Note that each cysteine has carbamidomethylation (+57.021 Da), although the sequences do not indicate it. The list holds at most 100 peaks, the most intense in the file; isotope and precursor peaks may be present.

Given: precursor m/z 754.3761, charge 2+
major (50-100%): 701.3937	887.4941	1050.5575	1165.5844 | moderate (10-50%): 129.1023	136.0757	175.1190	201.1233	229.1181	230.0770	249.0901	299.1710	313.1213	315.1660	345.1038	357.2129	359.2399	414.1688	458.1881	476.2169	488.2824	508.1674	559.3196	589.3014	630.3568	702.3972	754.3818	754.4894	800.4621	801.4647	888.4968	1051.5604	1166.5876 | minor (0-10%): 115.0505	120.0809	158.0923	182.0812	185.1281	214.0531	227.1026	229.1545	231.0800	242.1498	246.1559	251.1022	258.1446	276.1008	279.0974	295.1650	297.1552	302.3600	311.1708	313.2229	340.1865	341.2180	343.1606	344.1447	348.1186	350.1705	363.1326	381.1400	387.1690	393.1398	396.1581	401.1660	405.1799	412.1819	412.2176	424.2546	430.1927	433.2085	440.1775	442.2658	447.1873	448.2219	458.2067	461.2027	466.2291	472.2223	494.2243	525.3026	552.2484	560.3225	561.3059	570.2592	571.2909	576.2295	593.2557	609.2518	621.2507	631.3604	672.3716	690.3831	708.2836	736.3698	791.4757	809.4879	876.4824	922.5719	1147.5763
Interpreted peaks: b2 = 115.0505, Imm-Y = 136.0757, y1-NH3 = 158.0923, y1 = 175.1190, int. LA = 185.1281, int. DI-CO = 201.1233, int. DI = 229.1181, b3 = 230.0770, b3 isotope = 231.0800, int. VAA = 242.1498, y2 = 246.1559, int. YS = 251.1022, int. SVA = 258.1446, int. DY = 279.0974, a4 = 315.1660, b4 = 343.1606, int. DID = 344.1447, int. YSV = 350.1705, y3 = 359.2399, int. GDID = 401.1660, a5 = 430.1927, b5-H2O = 440.1775, b5 = 458.1881, y4 = 488.2824, y5 = 559.3196, y5 isotope = 560.3225, a6 = 593.2557, b6 = 621.2507, y6 = 630.3568, y6 isotope = 631.3604, y7 = 701.3937, y7 isotope = 702.3972, b7 = 708.2836, y8 = 800.4621, y8 isotope = 801.4647, y9 = 887.4941, y9 isotope = 888.4968, y10 = 1050.5575, y10 isotope = 1051.5604, y11-H2O = 1147.5763, y11 = 1165.5844, y11 isotope = 1166.5876
Rank 1: GGDIDYSVAAAELAR, secure
Molecular formula: C64H102N18O24; Precursor error: +4.1 ppm; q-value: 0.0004; Protein: ATP synthase epsilon chain (atpC, Q5ZRA2); Organism: Legionella pneumophila; Precursor neutral mass: 1506.738 Da

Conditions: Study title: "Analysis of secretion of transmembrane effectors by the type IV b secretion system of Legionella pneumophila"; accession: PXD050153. Taxonomy: Legionella pneumophila. The study asks how transmembrane-domain effectors of Legionella pneumophila are secreted by the type IVb (Dot/Icm) secretion system. Bacterial crude membranes were separated on a sucrose density gradient into 12 fractions, and fractions were analysed by in-gel digestion and LC-MS/MS to profile effector localisation. Some inner membrane samples were urea-extracted before analysis. The protease used was trypsin. Setup: Q Exactive, HCD.